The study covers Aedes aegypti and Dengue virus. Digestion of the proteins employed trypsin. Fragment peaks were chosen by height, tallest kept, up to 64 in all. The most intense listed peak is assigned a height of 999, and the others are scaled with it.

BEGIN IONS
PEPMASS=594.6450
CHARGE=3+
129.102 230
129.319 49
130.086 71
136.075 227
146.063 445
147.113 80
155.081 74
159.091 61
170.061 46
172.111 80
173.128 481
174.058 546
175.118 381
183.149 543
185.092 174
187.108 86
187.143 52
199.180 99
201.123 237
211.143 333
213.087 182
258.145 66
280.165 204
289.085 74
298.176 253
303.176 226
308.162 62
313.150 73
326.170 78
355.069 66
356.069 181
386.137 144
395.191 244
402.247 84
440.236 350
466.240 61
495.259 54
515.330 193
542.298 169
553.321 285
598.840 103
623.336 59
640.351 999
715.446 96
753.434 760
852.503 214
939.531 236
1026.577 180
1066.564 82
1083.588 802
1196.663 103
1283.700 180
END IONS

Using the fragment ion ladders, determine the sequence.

The precursor at m/z 594.6450 with charge 3+ has a neutral mass of 1780.913 Da.

Start at 19.018 (water plus a proton) and follow the y series from the C-terminus:
y1 175.118: +156.100 = R
y2 303.176: +128.058 = Q
y3 440.236: +137.060 = H
y4 553.321: +113.085 = L/I
y5 640.351: +87.030 = S
y6 753.434: +113.083 = L/I
y7 852.503: +99.069 = V
y8 939.531: +87.028 = S
y9 1026.577: +87.046 = S
y10 1083.588: +57.011 = G
y11 1196.663: +113.075 = L/I
y12 1283.700: +87.037 = S
Last y ion to whole peptide (MH+): 498.22 = an unresolved gap

b ions read from the N-terminal end; the starting point is a proton (1.007):
b1 174.058: +173.051 = M with the terminal +42.01
b2 289.085: +115.027 = D
b3 386.137: +97.052 = P

Given the precursor mass, the b ion at 386.137 and the y ion at 1283.700 break bonds that are 113.09 apart: L/I

The matched peptide reads (ac)-MDPLSIGSSVLSLHQR and has a calculated mass of 1780.914 Da. The masses do not tell L from I, so that choice is not read from the ladders.

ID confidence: confident
Peaks accounted for: y1 at 175.118; y2 at 303.176; y3 at 440.236; y4 at 553.321; y5 at 640.351; y6 at 753.434; y7 at 852.503; y8 at 939.531; y9 at 1026.577; y10 at 1083.588; y10++ at 542.298; y11 at 1196.663; y11++ at 598.840; y12 at 1283.700; b1 at 174.058; b2 at 289.085; b3 at 386.137; y10-NH3 at 1066.564; a1 at 146.063; internal-LS-CO at 173.128; internal-PL-CO at 183.149; internal-DP-CO at 185.092; internal-SV at 187.108; internal-LS at 201.123; internal-PL at 211.143; internal-DP at 213.087; internal-SIG at 258.145; internal-PLS-H2O at 280.165; internal-PLS at 298.176; internal-DPL at 326.170; internal-SLHQ at 466.240